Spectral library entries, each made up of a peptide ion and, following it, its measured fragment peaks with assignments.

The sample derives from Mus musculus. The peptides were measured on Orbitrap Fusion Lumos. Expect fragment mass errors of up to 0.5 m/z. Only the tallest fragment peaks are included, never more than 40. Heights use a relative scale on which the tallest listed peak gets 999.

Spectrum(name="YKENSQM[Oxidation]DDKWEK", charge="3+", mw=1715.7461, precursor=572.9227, mass=[129.2, 130.1, 136.2, 147.1, 159.1, 171.2, 199.2, 226.1, 227.2, 240.2, 244.2, 258.1, 261.2, 262.3, 275.2, 276.2, 286.2, 311.3, 313.2, 314.2, 329.2, 347.2, 374.2, 375.2, 421.3, 424.2, 427.2, 442.2, 460.2, 462.3, 473.2, 507.5, 545.3, 555.3, 590.3, 672.5, 673.4, 705.4, 820.4, 904.4], RelativeIntensity=[999, 301, 457, 249, 104, 93, 211, 153, 86, 106, 120, 128, 191, 72, 70, 128, 86, 71, 97, 66, 97, 123, 192, 112, 78, 84, 69, 86, 90, 147, 70, 70, 98, 99, 111, 88, 68, 86, 73, 65], annotation=["y1-H2O", "", "immonium Y", "y1", "immonium W", "", "", "", "", "", "", "y2-H2O", "", "", "b2-NH3", "y2", "", "", "", "", "", "", "", "", "b3", "", "", "", "", "y3", "", "", "", "b9-H2O²⁺", "y4", "", "", "y5", "y6", ""])
Conf.: 0.99

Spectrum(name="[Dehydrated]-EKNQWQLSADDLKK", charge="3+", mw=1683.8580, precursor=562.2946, mass=[129.1, 130.1, 131.0, 143.0, 147.1, 159.1, 175.1, 187.1, 240.2, 242.3, 243.2, 272.2, 275.2, 276.2, 298.1, 302.2, 312.3, 320.8, 326.1, 334.9, 337.0, 369.2, 371.2, 388.3, 389.1, 465.2, 482.3, 484.2, 503.3, 618.3, 651.3, 668.2, 685.2, 689.3, 776.3, 777.3, 779.3, 820.3, 889.4, 890.4], RelativeIntensity=[999, 691, 274, 174, 247, 514, 269, 183, 296, 215, 254, 464, 363, 163, 193, 191, 509, 775, 252, 223, 194, 187, 190, 353, 491, 194, 402, 193, 279, 215, 199, 300, 237, 321, 702, 221, 183, 273, 208, 175], annotation=["y1-H2O", "", "", "", "y1", "immonium W", "", "", "b2", "", "", "", "y2", "", "", "", "", "", "a3", "b5²⁺", "b3-NH3", "", "y3-NH3", "y3", "y7²⁺", "b4-NH3", "b4", "", "y4", "y5", "b5-NH3", "b5", "", "y6", "y7", "y7 iso1", "b6-NH3", "", "y8", ""])
Conf.: 0.99

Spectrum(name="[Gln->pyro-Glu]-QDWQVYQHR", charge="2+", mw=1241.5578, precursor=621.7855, mass=[129.2, 130.1, 136.1, 143.1, 159.1, 171.1, 175.1, 185.1, 187.2, 201.1, 204.1, 244.2, 247.1, 295.2, 298.1, 300.2, 312.2, 315.2, 385.2, 395.2, 406.3, 407.2, 413.2, 415.6, 430.2, 440.3, 537.3, 541.3, 586.3, 603.3, 604.3, 612.4, 685.3, 702.3, 703.3, 813.4, 814.3, 830.4, 831.4, 1143.5], RelativeIntensity=[300, 248, 242, 118, 999, 235, 561, 156, 237, 116, 189, 106, 115, 195, 145, 134, 282, 217, 205, 260, 112, 181, 436, 115, 143, 262, 109, 180, 136, 838, 270, 143, 113, 676, 240, 180, 114, 332, 155, 105], annotation=["", "", "immonium Y", "", "immonium W", "", "y1", "", "", "", "", "", "", "y2-NH3", "", "", "y2", "", "a3", "b3-H2O", "", "", "b3", "", "", "y3", "", "b4", "y4-NH3", "y4", "y4 iso1", "", "y5-NH3", "y5", "y5 iso1", "y6-NH3", "y6-NH3 iso1", "y6", "y6 iso1", ""])
Conf.: 0.99